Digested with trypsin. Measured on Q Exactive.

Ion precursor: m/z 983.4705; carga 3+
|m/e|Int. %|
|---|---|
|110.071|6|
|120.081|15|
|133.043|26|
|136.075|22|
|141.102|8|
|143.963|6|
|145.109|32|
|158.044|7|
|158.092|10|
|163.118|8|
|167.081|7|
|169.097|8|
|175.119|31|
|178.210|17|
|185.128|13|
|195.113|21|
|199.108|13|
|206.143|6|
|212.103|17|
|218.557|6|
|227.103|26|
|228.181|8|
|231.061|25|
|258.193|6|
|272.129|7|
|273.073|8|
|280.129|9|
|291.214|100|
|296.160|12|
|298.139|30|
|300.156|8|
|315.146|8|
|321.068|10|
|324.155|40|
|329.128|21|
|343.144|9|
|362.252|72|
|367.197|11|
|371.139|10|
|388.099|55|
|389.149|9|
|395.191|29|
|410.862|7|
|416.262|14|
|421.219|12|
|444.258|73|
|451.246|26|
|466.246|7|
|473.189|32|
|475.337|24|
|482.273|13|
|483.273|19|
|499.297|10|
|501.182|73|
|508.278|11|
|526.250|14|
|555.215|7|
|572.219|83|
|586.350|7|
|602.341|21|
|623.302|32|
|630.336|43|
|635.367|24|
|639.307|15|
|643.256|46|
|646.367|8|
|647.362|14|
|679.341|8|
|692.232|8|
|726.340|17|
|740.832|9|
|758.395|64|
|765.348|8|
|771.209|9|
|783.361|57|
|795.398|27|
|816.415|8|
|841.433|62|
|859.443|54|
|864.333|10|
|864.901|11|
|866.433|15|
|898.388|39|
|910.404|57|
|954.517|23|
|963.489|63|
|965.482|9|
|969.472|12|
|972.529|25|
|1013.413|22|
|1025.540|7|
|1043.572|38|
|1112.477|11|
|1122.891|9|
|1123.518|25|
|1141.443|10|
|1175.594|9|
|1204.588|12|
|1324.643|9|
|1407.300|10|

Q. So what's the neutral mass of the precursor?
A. From (m/z − 1.00728) × 3 we get 2947.390 Da.

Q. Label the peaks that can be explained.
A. 133.043 [imm C(cam)]; 145.109 [whole tag]; 258.193 [b1]; 280.129 [internal PEA-18]; 291.214 [y1]; 298.139 [internal PEA]; 300.156 [internal ALD]; 324.155 [internal PPE]; 329.128 [internal AC[+57.0215]P]; 362.252 [y2]; 389.149 [internal LDC[+57.0215]]; 395.191 [internal PPEA]; 416.262 [a3]; 444.258 [b3]; 475.337 [y3]; 508.278 [internal PPEAL]; 526.250 [internal PEALD]; 602.341 [a4]; 623.302 [internal PPEALD]; 630.336 [b4]; 635.367 [y4]; 758.395 [b5]; 795.398 [y5]; 841.433 [b6-18]; 859.443 [b6]; 864.901 [y14-17^2]; 866.433 [y6]; 954.517 [b7-18]; 963.489 [y7]; 972.529 [b7]; 1043.572 [b8]; 1123.518 [y8]

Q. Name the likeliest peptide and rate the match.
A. [+144.1021]-IGEWQTLAC[+57.0215]PPEALDC[+57.0215]PAC[+57.0215]C[+57.0215]LAK[+144.1021]
Confidence: 99%

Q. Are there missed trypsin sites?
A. None were missed.

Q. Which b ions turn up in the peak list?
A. b1, b3, b4, b5, b6, b7 and b8.

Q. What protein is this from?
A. Calicin (Ccin, Q8CDE2), residues 557 to 579.

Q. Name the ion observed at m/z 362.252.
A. m/z: 362.252 | Ion: y2 | Description: the last 2 residues (AK), charge 1+